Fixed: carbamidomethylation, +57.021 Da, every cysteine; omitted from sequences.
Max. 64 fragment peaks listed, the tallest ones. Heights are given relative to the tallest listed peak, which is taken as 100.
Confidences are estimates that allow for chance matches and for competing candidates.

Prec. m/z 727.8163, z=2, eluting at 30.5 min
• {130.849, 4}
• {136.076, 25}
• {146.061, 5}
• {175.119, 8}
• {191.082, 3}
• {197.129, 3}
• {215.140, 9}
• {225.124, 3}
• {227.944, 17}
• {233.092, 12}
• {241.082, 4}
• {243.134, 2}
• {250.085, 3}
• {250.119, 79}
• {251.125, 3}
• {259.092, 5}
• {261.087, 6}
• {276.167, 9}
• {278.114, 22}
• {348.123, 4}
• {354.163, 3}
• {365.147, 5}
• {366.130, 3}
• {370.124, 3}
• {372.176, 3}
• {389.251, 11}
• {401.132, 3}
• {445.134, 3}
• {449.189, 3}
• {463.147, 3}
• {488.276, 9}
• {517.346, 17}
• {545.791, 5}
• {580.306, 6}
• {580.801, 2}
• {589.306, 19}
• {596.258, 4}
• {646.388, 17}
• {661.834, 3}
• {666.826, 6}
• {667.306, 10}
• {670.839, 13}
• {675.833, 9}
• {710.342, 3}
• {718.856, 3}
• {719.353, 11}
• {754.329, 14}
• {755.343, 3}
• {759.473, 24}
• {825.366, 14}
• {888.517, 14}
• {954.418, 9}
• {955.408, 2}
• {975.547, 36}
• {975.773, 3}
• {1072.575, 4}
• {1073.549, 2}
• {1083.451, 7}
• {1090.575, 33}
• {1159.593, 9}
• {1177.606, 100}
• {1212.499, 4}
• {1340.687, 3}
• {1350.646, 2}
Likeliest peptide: ELEEEASAFNCR (confidence 90%)
Calculated monoisotopic mass: 1453.6144 Da; Mass error: +2.5 ppm; Bond coverage: 9 of 11; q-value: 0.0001; Measured neutral mass: 1453.618 Da; Residues whose order the peaks leave open: E1-L2, N10-C11
Matched peaks: 175.119 y1; 215.140 a2; 225.124 b2-H2O; 243.134 b2; 354.163 b3-H2O; 372.176 b3; 449.189 y3; 596.258 y4; 667.306 y5; 754.329 y6; 825.366 y7; 954.418 y8; 1083.451 y9; 1212.499 y10
Another precursor seems to contribute: NYSDSELEKITR (2+, m/z 727.86): 276.167 y2; 278.114 b2; 365.147 b3; 389.251 y3; 517.346 y4; 646.388 y5; 759.473 y6; 888.517 y7; 975.547 y8; 1090.575 y9; 1177.606 y10

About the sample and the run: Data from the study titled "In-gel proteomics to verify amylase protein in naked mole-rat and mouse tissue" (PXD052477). Species in the dataset: Mus musculus and Heterocephalus glaber. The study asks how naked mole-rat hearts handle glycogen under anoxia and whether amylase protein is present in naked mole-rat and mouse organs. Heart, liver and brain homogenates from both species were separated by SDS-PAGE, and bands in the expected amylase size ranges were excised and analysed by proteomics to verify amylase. Sample conditions: extract: in-gel tryptic digest. For digestion, trypsin was used. Acquisition: HCD on Orbitrap Exploris 480.